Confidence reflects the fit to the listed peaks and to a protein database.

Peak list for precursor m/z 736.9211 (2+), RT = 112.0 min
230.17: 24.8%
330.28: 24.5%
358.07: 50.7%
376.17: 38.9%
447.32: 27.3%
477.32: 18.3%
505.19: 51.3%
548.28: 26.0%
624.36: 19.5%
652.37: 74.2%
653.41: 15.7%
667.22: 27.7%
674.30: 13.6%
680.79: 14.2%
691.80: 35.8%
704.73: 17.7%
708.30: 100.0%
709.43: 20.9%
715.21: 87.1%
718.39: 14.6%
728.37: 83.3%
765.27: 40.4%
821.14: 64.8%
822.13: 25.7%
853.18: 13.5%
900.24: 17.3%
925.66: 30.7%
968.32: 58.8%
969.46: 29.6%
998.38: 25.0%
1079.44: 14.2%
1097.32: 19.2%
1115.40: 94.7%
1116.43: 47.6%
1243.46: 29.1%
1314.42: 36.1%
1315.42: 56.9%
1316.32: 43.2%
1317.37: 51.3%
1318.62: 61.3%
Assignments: a1 330.28, b1 358.07, y1 376.17, y2 447.32, a2 477.32, b2 505.19, y3 548.28, a3 624.36, b3 652.37, b3+i 653.41, y4 708.30, y4+i 709.43, b4 765.27, y5 821.14, y5+i 822.13, y6 968.32, y6+i 969.46, a6 998.38, b7-18 1079.44, b7 1097.32, y7 1115.40, y7+i 1116.43
ID: [+229.1629]-QFFIC[+57.0215]TAK[+229.1629] - 99%
Mods: a TMT 6/10/11-plex tag on the N-terminus, carbamidomethylation on C5 and a TMT 6/10/11-plex tag on K8; Mass error: +0.9 ppm; Bonds covered: 7 of 7; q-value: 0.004; Neutral mass: 1471.828 Da; Order not shown by the fragments: none

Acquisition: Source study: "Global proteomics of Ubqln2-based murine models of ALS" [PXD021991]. Species listed for the study: Homo sapiens and Mus musculus. Experimental condition: material: hippocampus; tmt channels: Ubqln2 knockout and wild type littermates mixed; method: TMT10-plex SPS-MS3, Orbitrap Fusion; fraction: 10. The proteins were cleaved with trypsin. Fragmentation = CID. The fragment scans are low resolution (about ±0.5 m/z).